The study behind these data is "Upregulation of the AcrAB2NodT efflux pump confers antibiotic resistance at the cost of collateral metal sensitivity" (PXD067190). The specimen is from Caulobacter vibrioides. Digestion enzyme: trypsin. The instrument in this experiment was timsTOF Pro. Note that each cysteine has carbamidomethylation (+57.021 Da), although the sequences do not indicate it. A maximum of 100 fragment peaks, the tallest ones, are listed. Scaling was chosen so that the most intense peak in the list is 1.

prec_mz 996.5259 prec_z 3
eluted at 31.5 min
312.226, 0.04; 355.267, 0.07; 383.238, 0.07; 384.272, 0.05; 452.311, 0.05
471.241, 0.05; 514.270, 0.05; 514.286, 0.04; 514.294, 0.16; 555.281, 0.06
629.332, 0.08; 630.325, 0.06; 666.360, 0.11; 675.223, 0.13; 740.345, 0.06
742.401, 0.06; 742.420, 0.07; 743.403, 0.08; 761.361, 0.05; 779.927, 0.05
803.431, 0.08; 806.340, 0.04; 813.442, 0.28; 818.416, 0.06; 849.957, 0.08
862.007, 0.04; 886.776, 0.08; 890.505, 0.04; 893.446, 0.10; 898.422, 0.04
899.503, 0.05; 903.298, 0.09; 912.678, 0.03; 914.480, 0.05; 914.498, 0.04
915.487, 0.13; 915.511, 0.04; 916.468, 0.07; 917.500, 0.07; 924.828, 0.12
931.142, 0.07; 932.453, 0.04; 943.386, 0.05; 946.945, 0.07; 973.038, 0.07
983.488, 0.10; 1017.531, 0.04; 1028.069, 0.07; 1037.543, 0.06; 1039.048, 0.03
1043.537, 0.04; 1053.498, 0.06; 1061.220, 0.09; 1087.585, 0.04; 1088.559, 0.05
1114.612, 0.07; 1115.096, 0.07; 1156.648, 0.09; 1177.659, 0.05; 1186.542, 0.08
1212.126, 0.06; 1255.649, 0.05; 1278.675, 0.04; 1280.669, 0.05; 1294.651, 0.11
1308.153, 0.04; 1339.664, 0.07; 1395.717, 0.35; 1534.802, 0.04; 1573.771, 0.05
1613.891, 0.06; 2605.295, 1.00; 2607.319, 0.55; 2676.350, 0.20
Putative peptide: VVLAPSCSLLHTPIDLDLETALDPEIR 0.90
Modifications: only the fixed ones
Chemical formula: C132H219N33O43S
Error: -4.2 ppm
Explained intensity: 36%
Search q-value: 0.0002
Protein match: 5-methyltetrahydropteroyltriglutamate--homocysteine methyltransferase (metE, Q9AAW1)
Protein positions: 338-364
Observed mass: 2986.556 Da
Fragment annotation: {"b3": 312.226, "int(LDLE)": 471.241, "y4": 514.294, "y5": 629.332, "y6": 742.401, "y7": 813.442, "b16-H2O++": 849.957, "y8": 914.498, "b17++": 916.468, "b18++": 973.038, "b19++": 1037.543, "y9": 1043.537, "y19++": 1087.585, "b11": 1177.659, "b12": 1278.675, "y23-NH3++": 1294.651, "y23": 2605.295, "y24": 2676.350}